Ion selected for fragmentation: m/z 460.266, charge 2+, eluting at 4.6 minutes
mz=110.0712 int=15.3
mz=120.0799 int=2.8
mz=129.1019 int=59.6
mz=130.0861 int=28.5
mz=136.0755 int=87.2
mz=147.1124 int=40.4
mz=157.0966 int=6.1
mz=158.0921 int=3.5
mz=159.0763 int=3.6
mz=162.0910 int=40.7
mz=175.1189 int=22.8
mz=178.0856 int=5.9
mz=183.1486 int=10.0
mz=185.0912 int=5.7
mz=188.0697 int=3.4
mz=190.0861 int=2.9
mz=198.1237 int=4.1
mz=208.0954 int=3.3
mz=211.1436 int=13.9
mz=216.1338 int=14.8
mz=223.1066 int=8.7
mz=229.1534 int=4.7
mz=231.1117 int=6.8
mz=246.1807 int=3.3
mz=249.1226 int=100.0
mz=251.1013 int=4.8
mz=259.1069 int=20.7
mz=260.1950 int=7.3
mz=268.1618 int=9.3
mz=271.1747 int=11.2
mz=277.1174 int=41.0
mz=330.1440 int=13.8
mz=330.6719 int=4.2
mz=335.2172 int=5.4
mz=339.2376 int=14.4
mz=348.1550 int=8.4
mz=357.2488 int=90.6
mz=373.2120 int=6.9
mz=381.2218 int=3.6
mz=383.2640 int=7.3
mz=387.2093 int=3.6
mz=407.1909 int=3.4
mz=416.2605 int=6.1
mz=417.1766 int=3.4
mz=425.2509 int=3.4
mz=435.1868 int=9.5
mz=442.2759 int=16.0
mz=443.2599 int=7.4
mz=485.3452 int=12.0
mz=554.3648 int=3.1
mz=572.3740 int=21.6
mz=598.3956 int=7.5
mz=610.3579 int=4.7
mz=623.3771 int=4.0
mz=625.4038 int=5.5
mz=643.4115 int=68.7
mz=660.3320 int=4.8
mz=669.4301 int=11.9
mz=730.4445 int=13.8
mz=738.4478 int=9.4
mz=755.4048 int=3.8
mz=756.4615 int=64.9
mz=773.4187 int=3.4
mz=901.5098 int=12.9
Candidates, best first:
* SPYSKPIK (confidence 70%)
* anything else (confidence 30%)
Measured neutral mass: 918.517 Da
Identified fragments: 357.25 -> y_3, 136.08 -> imm. Y, 129.10 -> y_1-H2O, 147.11 -> y_1, 130.09 -> y_1-NH3, 572.37 -> y_5, 339.24 -> y_3-H2O, 330.14 -> b_3-H2O, 485.35 -> y_4, 435.19 -> b_4, 348.16 -> b_3, 260.20 -> y_2, 157.10 -> a_2, 185.09 -> b_2, 660.33 -> b_6, 330.67 -> b_6²⁺, 755.40 -> b_7-H2O, 387.21 -> b_7²⁺, 417.18 -> b_4-H2O, 407.19 -> a_4, 773.42 -> b_7, 554.36 -> y_5-H2O

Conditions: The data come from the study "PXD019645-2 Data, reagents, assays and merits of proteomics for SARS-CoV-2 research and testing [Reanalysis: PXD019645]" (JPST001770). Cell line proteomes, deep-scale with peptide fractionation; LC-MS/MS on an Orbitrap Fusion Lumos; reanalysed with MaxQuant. The digest was prepared with trypsin. Spectra were acquired on Orbitrap Fusion Lumos.